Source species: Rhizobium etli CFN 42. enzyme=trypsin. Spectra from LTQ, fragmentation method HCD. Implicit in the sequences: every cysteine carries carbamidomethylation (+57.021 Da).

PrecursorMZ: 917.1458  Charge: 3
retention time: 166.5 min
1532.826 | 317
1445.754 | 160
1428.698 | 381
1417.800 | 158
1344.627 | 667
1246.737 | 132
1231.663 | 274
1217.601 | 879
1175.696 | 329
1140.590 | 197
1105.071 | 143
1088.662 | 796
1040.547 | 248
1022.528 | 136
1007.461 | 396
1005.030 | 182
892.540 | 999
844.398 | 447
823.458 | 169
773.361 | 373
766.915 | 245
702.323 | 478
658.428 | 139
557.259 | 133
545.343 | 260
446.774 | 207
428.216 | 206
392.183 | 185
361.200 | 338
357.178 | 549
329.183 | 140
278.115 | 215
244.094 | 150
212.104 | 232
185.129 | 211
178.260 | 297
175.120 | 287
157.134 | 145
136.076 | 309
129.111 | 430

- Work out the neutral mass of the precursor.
  The calculation (m/z − 1.00728) × 3 returns 2748.416 Da.

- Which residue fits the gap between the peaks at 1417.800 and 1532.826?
  Measured gap 115.026 versus residue mass 115.027: a match to asparagine (N) with deamidation.

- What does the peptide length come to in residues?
  A total of 27 residues.

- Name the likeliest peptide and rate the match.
  IAGDIAEASEFLN(+0.98)GNASPVPHIASLVR
P(correct): 95%

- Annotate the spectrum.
  157.134 (a2) | 175.120 (y1) | 185.129 (b2) | 244.094 (int. AGD) | 329.183 (a4) | 357.178 (b4) | 446.774 (y8(2+)) | 545.343 (y5) | 658.428 (y6) | 766.915 (y15(2+)) | 823.458 (y16(2+)) | 892.540 (y8) | 1005.030 (y19(2+)) | 1040.547 (y20(2+)) | 1088.662 (y10) | 1105.071 (y21(2+)) | 1140.590 (y22(2+)) | 1175.696 (y11) | 1217.601 (b12) | 1246.737 (y12) | 1417.800 (y14) | 1532.826 (y15)